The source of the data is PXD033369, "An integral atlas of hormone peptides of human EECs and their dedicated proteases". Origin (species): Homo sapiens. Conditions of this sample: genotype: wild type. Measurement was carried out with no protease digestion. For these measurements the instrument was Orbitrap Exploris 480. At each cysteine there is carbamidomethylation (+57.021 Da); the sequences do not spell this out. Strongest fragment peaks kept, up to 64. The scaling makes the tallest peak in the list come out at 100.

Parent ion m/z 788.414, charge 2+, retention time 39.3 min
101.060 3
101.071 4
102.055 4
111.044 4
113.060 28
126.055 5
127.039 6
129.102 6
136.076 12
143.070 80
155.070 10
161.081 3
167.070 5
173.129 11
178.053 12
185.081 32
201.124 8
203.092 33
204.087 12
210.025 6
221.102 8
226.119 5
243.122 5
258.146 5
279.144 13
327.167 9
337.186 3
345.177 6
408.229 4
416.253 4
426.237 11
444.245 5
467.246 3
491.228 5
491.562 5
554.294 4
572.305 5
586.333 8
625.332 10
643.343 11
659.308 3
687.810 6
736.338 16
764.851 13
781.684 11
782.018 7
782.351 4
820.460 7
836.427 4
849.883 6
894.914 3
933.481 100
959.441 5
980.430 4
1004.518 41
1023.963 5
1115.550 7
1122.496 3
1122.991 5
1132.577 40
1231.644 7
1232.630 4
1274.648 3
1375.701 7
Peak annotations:
y6+	586.333
y8+	836.427
y9+	933.481
y9++	467.246
y10+	1004.518
y11+	1132.577
y12+	1231.644
y14+	1375.701
b2+	201.124
b3+	258.146
b4+	345.177
b5+	444.245
b6+	572.305
b7+	643.343
b13+	1274.648
y11-NH3+	1115.550
b4-H2O+	327.167
b5-H2O+	426.237
b6-H2O+	554.294
b7-H2O+	625.332
a2+	173.129
a5+	416.253
Q immonium	101.071
Y immonium	136.076
Leading candidate: SLGSVQAPSYGARPVS 99%
Chemical formula: C68H110N20O23 | Theoretical neutral mass: 1574.8053 Da | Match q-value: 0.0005 | Protein: Keratin, type I cytoskeletal 18 (KRT18, P05783) | Species: Homo sapiens | Observed mass: 1574.813 Da